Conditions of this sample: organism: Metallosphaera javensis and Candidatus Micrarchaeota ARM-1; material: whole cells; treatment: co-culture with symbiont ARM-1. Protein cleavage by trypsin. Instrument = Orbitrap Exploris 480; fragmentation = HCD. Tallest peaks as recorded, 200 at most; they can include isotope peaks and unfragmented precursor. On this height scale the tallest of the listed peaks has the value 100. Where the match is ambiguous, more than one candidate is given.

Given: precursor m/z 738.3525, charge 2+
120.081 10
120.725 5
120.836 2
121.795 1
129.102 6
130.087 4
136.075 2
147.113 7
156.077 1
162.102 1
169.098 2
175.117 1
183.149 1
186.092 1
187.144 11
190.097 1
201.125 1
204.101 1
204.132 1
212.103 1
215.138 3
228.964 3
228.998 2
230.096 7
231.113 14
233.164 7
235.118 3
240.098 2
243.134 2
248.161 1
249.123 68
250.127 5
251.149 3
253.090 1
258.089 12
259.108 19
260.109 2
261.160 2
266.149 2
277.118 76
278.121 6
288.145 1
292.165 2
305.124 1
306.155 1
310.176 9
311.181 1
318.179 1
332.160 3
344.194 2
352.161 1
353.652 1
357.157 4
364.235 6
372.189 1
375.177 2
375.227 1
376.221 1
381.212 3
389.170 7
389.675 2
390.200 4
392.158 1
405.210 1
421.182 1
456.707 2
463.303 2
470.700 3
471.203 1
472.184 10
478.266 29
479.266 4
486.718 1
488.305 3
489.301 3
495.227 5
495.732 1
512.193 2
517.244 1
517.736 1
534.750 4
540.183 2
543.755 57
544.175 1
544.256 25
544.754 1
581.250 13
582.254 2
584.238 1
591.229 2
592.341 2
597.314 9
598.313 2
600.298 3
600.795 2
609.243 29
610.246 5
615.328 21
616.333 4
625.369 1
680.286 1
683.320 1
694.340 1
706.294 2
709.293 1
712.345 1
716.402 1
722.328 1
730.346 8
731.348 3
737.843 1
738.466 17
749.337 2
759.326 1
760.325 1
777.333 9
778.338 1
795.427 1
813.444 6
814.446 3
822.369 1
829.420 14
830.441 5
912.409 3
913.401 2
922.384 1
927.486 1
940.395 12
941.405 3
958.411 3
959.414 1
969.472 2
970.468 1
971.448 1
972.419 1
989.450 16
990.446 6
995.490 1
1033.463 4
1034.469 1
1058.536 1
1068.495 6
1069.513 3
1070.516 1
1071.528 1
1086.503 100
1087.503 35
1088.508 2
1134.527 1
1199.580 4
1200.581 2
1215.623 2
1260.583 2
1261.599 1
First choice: EFIPC(cam)VDHPAYK, 0.99
Elemental formula: C68H98N16O19S
Monoisotopic mass: 1474.6915 Da
Explained intensity: 73%
Bonds covered: 10 of 11
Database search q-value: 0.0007
Precursor neutral mass: 1474.690 Da
Fragment matches:
* 120.081 = imm F
* 129.102 = y1-H2O
* 130.087 = y1-NH3
* 136.075 = imm Y
* 147.113 = y1
* 169.098 = internal-PA
* 230.096 = internal-PC(cam)-CO
* 233.164 = internal-FI-CO
* 235.118 = internal-HP
* 249.123 = a2
* 250.127 = a2 isotope
* 258.089 = internal-PC(cam)
* 259.108 = b2-H2O
* 260.109 = b2-H2O isotope
* 261.160 = internal-FI
* 277.118 = b2
* 278.121 = b2 isotope
* 292.165 = y2-H2O
* 306.155 = internal-HPA
* 310.176 = y2
* 311.181 = y2 isotope
* 332.160 = internal-PAY
* 352.161 = internal-VDH
* 357.157 = internal-PC(cam)V
* 372.189 = b3-H2O
* 381.212 = y3
* 390.200 = b3
* 421.182 = internal-DHPA
* 472.184 = internal-PC(cam)VD
* 478.266 = y4
* 479.266 = y4 isotope
* 486.718 = y8-NH3++
* 495.227 = y8++
* 495.732 = y8++ isotope
* 512.193 = internal-C(cam)VDH
* 534.750 = y9-H2O++
* 543.755 = y9++
* 544.256 = y9++ isotope
* 544.754 = y9++ 2nd isotope
* 600.298 = y10++
* 600.795 = y10++ isotope
* 609.243 = internal-PC(cam)VDH
* 610.246 = internal-PC(cam)VDH isotope
* 615.328 = y5
* 616.333 = y5 isotope
* 706.294 = internal-PC(cam)VDHP
* 712.345 = y6-H2O
* 730.346 = y6
* 731.348 = y6 isotope
* 829.420 = y7
* 971.448 = y8-H2O
* 972.419 = y8-NH3
* 989.450 = y8
* 990.446 = y8 isotope
* 1068.495 = y9-H2O
* 1086.503 = y9
* 1087.503 = y9 isotope
* 1088.508 = y9 2nd isotope
* 1199.580 = y10
* 1200.581 = y10 isotope